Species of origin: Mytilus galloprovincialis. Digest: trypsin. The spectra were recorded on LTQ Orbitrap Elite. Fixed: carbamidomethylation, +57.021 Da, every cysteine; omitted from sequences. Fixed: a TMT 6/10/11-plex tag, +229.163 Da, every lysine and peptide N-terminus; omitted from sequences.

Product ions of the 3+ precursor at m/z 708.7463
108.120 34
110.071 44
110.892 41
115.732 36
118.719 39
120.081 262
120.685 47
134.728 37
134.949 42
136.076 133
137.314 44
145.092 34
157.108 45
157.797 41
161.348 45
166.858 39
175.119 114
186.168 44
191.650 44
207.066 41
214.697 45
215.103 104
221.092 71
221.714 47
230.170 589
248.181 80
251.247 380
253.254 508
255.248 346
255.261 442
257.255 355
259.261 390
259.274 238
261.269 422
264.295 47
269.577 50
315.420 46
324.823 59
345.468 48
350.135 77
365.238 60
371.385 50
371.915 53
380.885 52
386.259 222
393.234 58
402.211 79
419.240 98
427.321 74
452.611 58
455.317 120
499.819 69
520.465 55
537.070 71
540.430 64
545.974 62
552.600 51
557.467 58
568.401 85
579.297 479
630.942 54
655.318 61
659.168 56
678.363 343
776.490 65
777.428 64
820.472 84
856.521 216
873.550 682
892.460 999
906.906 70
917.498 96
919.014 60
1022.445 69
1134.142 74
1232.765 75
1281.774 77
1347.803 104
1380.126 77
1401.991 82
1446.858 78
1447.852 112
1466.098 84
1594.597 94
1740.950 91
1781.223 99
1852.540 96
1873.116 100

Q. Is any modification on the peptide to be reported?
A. No, none to report.

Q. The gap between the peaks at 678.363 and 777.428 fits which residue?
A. The match is valine (V): gap 99.065, residue mass 99.068.

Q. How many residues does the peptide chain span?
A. Number of residues: 14.

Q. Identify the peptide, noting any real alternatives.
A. YGEVVDVFIPKPFR
How sure: firm

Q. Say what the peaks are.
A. imm(F) (120.081) | imm(Y) (136.076) | y1-H2O+ (157.108) | y1+ (175.119) | cleaved tag (230.170) | a1+ (365.238) | b1+ (393.234) | y3-NH3+ (402.211) | y3+ (419.240) | int IPK (568.401) | b3+ (579.297) | b4+ (678.363) | y4+ (776.490) | b5+ (777.428) | y5-NH3+ (856.521) | y5+ (873.550) | b6+ (892.460) | y8+ (1232.765) | y9+ (1347.803) | y10+ (1446.858) | y10+ isotope (1447.852)

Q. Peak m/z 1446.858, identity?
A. mz=1446.858; ion=y10+; description=the last 10 residues (VDVFIPKPFR), charge 1+

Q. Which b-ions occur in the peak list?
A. b1, b3, b4, b5 and b6.

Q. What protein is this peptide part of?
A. TAR DNA-binding protein 43 (MGAL_10B069397, A0A8B6E5C5), residues 224 to 237 (not unique: other genes encoding it, 1).

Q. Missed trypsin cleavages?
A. None present.